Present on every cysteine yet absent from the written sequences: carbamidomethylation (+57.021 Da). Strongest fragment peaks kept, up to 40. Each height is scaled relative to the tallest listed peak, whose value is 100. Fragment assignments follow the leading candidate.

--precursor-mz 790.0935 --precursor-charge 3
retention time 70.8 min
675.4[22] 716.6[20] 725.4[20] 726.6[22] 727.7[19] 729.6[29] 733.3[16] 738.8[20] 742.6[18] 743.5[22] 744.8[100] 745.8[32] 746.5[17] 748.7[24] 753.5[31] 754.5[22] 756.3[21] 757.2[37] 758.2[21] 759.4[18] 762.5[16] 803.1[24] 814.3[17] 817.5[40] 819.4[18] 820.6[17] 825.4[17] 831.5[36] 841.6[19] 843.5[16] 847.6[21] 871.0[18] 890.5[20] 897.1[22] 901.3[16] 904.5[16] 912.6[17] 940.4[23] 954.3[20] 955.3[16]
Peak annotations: 817.5: y9 | 757.2: y16++ | 675.4: y7 | 897.1: b19++ | 743.5: b8 | 847.6: b18++ | 890.5: y19++ | 746.5: y8
Assignment: ALLGSM[Oxidation]PGLM[Oxidation]PPGLLAAAVSGLGSR (90%)
PTMs: oxidation on M6 and oxidation on M10
Molecular formula: C103H178N28O31S2
Matched intensity: 21%
Protein's organism: Homo sapiens
Measured neutral mass: 2367.259 Da

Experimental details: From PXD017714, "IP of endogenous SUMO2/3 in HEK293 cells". This sample is of Homo sapiens origin. Sample conditions: strain: HEK293 Flp-In T-REx; material: cells; genotype: tetracycline-inducible BirA*-glucocorticoid receptor (wild type GR); treatment: vehicle (ethanol); time: 2 h; temperature: heat shock 43 °C; extract: SUMO2/3 immunoprecipitation. Digestion protease: trypsin. Peptides were fragmented with CID and the spectra were recorded on LTQ Orbitrap Elite. Fragment tolerance: 0.5 m/z.